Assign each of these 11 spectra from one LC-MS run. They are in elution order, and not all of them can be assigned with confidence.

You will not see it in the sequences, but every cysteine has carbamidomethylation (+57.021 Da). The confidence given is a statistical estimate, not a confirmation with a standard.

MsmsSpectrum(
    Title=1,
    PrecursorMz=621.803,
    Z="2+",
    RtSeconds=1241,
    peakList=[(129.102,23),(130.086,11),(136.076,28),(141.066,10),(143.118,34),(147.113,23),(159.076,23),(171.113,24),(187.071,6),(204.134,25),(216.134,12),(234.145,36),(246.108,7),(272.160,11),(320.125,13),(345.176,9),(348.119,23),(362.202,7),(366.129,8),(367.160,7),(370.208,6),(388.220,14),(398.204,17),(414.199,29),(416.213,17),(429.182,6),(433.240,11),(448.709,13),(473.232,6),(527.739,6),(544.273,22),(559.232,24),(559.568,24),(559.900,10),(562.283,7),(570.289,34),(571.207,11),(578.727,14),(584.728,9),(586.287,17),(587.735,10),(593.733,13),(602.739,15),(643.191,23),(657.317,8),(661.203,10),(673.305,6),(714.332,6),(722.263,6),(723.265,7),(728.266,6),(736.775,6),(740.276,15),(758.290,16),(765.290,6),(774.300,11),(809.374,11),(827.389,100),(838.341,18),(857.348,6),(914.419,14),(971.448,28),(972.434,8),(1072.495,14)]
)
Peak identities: nothing assigned
Call: not identified

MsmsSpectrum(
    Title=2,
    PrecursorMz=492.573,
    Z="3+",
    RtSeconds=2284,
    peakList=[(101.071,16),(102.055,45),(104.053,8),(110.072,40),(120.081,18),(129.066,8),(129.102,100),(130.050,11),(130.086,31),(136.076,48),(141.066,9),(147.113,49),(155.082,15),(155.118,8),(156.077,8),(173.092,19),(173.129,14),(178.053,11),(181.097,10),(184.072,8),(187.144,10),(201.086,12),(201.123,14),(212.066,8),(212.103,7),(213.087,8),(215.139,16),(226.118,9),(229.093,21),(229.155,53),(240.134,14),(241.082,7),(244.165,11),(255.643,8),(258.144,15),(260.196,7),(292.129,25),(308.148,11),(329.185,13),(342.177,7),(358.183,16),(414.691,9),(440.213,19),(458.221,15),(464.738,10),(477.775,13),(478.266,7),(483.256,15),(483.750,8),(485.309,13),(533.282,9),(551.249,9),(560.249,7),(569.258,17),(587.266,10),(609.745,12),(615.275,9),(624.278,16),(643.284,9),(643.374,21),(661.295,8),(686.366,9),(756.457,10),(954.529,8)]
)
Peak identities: nothing assigned
Call: no reliable match

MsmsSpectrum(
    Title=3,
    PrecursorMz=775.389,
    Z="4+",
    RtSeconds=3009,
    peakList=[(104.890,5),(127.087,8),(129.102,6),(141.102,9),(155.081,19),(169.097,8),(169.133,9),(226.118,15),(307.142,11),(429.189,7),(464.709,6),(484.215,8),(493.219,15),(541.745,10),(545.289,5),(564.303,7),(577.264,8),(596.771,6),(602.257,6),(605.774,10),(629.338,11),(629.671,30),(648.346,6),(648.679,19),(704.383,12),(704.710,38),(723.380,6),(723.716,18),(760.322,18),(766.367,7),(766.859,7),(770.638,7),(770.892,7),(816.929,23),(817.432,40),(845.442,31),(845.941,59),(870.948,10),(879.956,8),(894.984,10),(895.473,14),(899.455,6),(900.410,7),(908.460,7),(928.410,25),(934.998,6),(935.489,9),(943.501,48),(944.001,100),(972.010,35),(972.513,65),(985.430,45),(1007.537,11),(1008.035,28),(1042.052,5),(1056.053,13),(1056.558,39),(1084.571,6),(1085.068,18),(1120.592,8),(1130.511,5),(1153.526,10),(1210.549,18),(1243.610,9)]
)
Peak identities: nothing assigned
Call: no peptide assigned

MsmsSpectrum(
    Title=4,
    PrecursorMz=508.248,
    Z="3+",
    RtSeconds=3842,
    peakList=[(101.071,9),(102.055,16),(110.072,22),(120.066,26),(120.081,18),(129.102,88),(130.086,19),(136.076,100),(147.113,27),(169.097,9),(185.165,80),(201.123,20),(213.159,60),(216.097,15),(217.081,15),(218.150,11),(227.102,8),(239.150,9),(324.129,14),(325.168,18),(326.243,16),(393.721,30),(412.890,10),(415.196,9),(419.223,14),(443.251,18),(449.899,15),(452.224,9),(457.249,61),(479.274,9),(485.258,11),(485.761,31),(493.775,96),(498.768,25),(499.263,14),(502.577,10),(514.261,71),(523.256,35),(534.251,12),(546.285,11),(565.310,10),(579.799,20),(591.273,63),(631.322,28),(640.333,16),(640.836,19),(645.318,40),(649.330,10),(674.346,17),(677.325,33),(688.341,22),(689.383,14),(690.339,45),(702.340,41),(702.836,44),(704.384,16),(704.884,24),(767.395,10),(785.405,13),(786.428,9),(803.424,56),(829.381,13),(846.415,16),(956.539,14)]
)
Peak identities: nothing assigned
Call: none found

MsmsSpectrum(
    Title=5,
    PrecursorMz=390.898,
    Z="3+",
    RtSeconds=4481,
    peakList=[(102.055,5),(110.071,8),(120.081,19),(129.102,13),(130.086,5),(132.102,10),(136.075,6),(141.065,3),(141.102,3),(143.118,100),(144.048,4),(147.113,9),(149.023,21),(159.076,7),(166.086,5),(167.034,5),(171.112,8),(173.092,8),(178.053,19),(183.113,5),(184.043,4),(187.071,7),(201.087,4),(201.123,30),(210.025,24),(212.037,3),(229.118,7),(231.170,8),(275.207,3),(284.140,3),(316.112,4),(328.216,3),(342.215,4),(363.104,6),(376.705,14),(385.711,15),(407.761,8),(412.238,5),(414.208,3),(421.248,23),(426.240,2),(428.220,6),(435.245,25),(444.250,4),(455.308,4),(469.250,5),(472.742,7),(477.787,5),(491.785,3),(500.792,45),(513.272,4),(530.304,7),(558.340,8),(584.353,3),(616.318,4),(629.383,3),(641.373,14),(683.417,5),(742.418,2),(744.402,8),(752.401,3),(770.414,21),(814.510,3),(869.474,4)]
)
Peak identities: {"147.113": "y1", "275.207": "y2", "814.510": "y7", "407.761": "y7^2", "500.792": "y9^2", "171.112": "b2", "129.102": "y1-H2O", "130.086": "y1-NH3", "491.785": "y9-H2O^2", "143.118": "a2", "102.055": "immonium E"}
Call: VAGELQAQVKK, possible

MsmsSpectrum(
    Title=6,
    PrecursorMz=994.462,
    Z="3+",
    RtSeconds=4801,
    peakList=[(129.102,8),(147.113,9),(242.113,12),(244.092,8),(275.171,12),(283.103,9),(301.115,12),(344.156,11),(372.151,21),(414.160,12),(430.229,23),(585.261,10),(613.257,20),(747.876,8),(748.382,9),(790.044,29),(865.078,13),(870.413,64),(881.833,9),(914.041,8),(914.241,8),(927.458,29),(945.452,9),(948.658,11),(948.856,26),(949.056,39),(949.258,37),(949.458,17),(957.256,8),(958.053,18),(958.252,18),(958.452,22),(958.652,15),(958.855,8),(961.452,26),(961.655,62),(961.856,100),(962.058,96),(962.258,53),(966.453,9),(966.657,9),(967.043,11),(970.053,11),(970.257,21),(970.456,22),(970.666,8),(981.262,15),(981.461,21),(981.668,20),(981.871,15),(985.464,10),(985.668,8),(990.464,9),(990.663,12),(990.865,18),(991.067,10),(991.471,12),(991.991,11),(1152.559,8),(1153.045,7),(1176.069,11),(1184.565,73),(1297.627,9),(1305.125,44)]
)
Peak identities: nothing assigned
Call: not identified

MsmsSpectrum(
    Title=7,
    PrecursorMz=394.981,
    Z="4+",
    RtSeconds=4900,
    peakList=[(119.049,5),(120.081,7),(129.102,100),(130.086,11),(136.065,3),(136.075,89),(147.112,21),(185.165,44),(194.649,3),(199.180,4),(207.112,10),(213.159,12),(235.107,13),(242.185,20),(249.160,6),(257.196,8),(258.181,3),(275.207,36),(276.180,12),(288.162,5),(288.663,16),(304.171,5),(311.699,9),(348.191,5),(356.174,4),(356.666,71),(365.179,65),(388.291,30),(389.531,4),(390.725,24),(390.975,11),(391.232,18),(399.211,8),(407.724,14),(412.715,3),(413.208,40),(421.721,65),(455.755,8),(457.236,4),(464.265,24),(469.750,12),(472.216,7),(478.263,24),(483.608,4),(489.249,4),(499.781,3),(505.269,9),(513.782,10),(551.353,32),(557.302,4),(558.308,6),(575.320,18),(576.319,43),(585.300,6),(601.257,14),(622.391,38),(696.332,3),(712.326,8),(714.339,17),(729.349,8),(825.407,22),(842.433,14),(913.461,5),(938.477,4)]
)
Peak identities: nothing assigned
Call: no reliable match

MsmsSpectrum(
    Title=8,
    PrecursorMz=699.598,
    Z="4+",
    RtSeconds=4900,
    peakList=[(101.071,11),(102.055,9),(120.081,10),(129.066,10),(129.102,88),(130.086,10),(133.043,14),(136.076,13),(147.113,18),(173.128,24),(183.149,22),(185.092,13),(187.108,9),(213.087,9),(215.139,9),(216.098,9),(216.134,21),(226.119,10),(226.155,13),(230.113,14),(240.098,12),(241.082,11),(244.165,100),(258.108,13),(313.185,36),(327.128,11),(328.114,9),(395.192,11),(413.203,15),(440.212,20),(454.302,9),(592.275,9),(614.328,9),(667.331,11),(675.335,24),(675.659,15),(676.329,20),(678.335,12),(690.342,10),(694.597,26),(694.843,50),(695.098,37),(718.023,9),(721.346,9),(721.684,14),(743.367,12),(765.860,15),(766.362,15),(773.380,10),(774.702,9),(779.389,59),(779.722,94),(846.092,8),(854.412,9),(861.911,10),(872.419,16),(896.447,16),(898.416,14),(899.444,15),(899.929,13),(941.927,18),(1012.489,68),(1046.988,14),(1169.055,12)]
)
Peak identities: nothing assigned
Call: no reliable match

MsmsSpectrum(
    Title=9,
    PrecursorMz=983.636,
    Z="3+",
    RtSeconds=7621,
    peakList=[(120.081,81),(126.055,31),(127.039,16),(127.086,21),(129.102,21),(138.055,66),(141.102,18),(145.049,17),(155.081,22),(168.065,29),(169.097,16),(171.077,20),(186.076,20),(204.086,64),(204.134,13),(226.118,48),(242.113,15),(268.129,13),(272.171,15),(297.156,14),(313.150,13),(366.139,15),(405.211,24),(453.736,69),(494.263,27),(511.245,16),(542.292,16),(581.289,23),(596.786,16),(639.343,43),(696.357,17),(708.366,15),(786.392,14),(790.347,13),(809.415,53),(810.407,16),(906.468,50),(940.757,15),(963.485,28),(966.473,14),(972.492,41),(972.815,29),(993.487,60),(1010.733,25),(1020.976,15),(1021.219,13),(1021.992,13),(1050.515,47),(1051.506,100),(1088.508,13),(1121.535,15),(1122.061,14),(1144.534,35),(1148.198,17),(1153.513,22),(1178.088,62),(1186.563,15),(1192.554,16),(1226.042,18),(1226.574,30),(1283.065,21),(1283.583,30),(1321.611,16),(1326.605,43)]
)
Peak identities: nothing assigned
Call: unidentified

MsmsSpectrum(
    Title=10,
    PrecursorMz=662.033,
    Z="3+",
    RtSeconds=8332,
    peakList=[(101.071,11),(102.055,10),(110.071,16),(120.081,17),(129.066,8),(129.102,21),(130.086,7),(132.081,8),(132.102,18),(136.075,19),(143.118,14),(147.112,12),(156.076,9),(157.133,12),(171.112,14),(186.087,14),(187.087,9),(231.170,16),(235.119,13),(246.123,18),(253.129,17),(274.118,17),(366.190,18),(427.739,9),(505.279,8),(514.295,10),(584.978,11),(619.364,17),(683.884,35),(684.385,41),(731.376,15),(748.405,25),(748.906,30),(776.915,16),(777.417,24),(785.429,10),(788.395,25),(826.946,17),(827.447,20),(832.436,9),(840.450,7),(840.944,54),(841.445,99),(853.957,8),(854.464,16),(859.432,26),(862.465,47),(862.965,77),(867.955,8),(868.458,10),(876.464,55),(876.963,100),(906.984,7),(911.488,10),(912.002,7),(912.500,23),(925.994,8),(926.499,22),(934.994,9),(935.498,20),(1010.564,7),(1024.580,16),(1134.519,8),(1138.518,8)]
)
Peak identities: nothing assigned
Call: no reliable match

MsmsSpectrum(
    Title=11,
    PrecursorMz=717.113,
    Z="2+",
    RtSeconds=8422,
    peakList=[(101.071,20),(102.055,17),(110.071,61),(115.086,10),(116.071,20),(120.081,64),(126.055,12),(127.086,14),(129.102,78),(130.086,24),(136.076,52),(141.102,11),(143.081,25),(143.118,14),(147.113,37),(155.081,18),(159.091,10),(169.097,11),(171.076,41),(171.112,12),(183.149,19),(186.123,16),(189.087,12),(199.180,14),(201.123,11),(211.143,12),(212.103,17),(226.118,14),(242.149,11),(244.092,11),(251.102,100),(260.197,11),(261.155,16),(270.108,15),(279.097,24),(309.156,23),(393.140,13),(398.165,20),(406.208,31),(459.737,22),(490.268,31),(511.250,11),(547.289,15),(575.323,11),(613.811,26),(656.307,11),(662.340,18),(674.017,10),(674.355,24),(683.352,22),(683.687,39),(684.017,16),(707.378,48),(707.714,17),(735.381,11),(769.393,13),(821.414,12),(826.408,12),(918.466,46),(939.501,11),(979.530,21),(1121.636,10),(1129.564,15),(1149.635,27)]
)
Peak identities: nothing assigned
Call: unidentified

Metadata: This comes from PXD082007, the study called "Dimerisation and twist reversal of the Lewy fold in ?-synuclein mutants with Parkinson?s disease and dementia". The sample derives from Homo sapiens. Conditions of this sample: material: brain; extract: sarkosyl-insoluble fraction; method: label-free LC-MS/MS, Q Exactive Plus. Enzyme used for proteolysis: trypsin. Acquired with HCD fragmentation.